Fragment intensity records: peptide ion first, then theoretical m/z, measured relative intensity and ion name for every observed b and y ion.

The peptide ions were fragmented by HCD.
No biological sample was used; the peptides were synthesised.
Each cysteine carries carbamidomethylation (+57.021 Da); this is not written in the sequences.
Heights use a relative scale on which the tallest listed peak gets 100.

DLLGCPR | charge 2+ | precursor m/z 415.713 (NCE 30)
<peaks>
mz: 175.1190 I: 4 label: y1
mz: 229.1183 I: 33 label: b2
mz: 272.1717 I: 8 label: y2
mz: 301.6576 I: 4 label: y5++
mz: 342.2024 I: 1 label: b3
mz: 432.2024 I: 7 label: y3
mz: 489.2238 I: 99 label: y4
mz: 602.3079 I: 100 label: y5
</peaks>

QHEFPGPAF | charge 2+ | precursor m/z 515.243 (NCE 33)
<peaks>
mz: 166.0863 I: 45 label: y1
mz: 237.1234 I: 4 label: y2
mz: 266.1248 I: 12 label: b2
mz: 320.1479 I: 1 label: b5++
mz: 334.1761 I: 16 label: y3
mz: 348.6586 I: 7 label: b6++
mz: 391.1976 I: 3 label: y4
mz: 395.1674 I: 17 label: b3
mz: 397.1850 I: 6 label: b7++
mz: 432.7036 I: 2 label: b8++
mz: 488.2504 I: 11 label: y5
mz: 542.2358 I: 21 label: b4
mz: 639.2885 I: 2 label: b5
mz: 696.3100 I: 100 label: b6
mz: 864.3999 I: 13 label: b8
</peaks>

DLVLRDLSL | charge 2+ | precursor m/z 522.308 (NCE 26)
<peaks>
mz: 132.1019 I: 25 label: y1
mz: 219.1339 I: 39 label: y2
mz: 229.1183 I: 71 label: b2
mz: 328.1867 I: 21 label: b3
mz: 408.2529 I: 14 label: y7++
mz: 441.2708 I: 2 label: b4
mz: 456.7611 I: 3 label: b8++
mz: 597.3719 I: 9 label: b5
mz: 603.3461 I: 21 label: y5
mz: 712.3988 I: 11 label: b6
mz: 716.4301 I: 96 label: y6
mz: 815.4985 I: 100 label: y7
mz: 825.4828 I: 48 label: b7
mz: 912.5149 I: 42 label: b8
</peaks>

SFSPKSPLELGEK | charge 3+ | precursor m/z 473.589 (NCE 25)
<peaks>
mz: 147.1128 I: 4 label: y1
mz: 223.6341 I: 2 label: y4++
mz: 235.1077 I: 26 label: b2
mz: 276.1554 I: 1 label: y2
mz: 322.1397 I: 5 label: b3
mz: 333.1768 I: 10 label: y3
mz: 366.1898 I: 6 label: b7++
mz: 393.2238 I: 5 label: y7++
mz: 446.2609 I: 14 label: y4
mz: 500.7873 I: 9 label: y9++
mz: 549.3137 I: 29 label: y10++
mz: 572.3058 I: 6 label: b11++
mz: 575.3035 I: 21 label: y5
mz: 592.8297 I: 100 label: y11++
mz: 634.3195 I: 4 label: b6
mz: 666.3639 I: 3 label: y12++
mz: 688.3876 I: 3 label: y6
mz: 785.4404 I: 9 label: y7
mz: 844.4564 I: 2 label: b8
mz: 872.4724 I: 12 label: y8
mz: 973.4989 I: 2 label: b9
mz: 1000.5673 I: 2 label: y9
</peaks>

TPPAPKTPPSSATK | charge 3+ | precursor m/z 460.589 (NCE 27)
<peaks>
mz: 147.1128 I: 2 label: y1
mz: 199.1077 I: 21 label: b2
mz: 248.1605 I: 2 label: y2
mz: 296.1605 I: 2 label: b3
mz: 296.6763 I: 3 label: b6++
mz: 344.1872 I: 30 label: y7++
mz: 367.1976 I: 3 label: b4
mz: 394.7111 I: 3 label: y8++
mz: 406.2296 I: 1 label: y4
mz: 458.7585 I: 2 label: y9++
mz: 493.2617 I: 3 label: y5
mz: 507.2849 I: 37 label: y10++
mz: 542.8035 I: 7 label: y11++
mz: 590.3144 I: 19 label: y6
mz: 591.3299 I: 100 label: y12++
mz: 592.3453 I: 14 label: b6
mz: 639.8563 I: 9 label: y13++
mz: 687.3672 I: 27 label: y7
mz: 693.3930 I: 3 label: b7
mz: 788.4149 I: 10 label: y8
mz: 916.5098 I: 2 label: y9
mz: 1013.5626 I: 6 label: y10
</peaks>